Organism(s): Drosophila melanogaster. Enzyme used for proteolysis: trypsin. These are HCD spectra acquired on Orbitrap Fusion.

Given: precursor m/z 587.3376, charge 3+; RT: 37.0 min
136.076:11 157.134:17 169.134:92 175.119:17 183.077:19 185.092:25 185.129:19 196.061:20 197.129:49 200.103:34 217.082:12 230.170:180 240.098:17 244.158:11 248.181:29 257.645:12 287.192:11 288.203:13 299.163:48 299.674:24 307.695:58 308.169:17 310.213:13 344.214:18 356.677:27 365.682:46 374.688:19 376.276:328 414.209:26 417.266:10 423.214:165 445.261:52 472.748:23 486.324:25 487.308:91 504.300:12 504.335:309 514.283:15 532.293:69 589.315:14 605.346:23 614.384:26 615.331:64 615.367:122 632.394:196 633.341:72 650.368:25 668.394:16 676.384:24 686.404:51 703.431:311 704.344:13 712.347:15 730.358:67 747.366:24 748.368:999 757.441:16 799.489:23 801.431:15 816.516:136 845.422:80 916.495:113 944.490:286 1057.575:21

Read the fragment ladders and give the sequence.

From precursor m/z 587.3376 and charge 3+, the neutral mass comes to 1758.991 Da.

The y ions, taken from the C-terminus, build up from water plus a proton (19.018):
y1 376.276: +357.258 = K(+229.16)
y2 504.335: +128.059 = Q
y3 632.394: +128.059 = Q
y4 703.431: +71.037 = A
y5 816.516: +113.085 = L/I
Subtracting the last y ion from MH+: 943.48 = an unresolved gap

For the b series, read from the N-terminus and start from a proton (1.007):
b1 287.192: +286.185 = G with the terminal +229.16
b2 344.214: +57.022 = G
b3 445.261: +101.047 = T
b4 532.293: +87.032 = S
b5 633.341: +101.048 = T
b6 748.368: +115.027 = D
b7 845.422: +97.054 = P
b8 944.490: +99.068 = V
b9 1057.575: +113.085 = L/I

The spectrum is assigned to [TMT6plex]-GGTSTDPVIAQQK[TMT6plex], calculated mass 1758.988 Da. The mass differences alone cannot distinguish L from I.

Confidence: firm
Labelled peaks: 157.13 = internal IA-CO | 169.13 = internal PV-CO | 185.13 = internal IA | 197.13 = internal PV | 200.10 = internal AQ | 217.08 = internal TD | 230.17 = whole tag | 244.16 = y2-NH3 2+ | 287.19 = b1 | 310.21 = internal PVI | 344.21 = b2 | 376.28 = y1 | 417.27 = a3 | 445.26 = b3 | 486.32 = y2-H2O | 487.31 = y2-NH3 | 504.30 = a4 | 504.34 = y2 | 514.28 = b4-H2O | 532.29 = b4 | 605.35 = a5 | 614.38 = y3-H2O | 615.33 = b5-H2O | 615.37 = y3-NH3 | 632.39 = y3 | 633.34 = b5 | 686.40 = y4-NH3 | 703.43 = y4 | 730.36 = b6-H2O | 748.37 = b6 | 799.49 = y5-NH3 | 816.52 = y5 | 845.42 = b7 | 916.50 = a8 | 944.49 = b8 | 1057.58 = b9